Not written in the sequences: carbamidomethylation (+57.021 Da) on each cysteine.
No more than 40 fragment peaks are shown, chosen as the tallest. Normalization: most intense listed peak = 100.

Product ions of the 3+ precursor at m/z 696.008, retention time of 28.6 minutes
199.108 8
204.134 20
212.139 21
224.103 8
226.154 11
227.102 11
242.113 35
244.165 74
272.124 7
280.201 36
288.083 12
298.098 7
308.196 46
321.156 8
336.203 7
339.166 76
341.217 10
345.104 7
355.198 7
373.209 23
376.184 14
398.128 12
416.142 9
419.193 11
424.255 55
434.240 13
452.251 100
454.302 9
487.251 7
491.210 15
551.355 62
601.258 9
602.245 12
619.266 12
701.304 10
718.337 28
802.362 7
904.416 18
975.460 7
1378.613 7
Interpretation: VVHCVREGFTVEGENPEK, probability 60%
Precursor neutral mass: 2085.002 Da
Fragment annotation: [(373.209, "y3"), (487.251, "y4"), (802.362, "y7"), (336.203, "b3"), (355.198, "y3-H2O")]

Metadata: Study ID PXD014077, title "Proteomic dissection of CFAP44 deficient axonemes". The analysed material came from Leishmania mexicana MHOM/GT/2001/U1103. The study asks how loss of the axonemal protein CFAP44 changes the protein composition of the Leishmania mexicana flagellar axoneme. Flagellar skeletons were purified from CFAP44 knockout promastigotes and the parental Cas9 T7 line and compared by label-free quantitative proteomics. The digesting enzyme was trypsin. These are HCD spectra acquired on Q Exactive.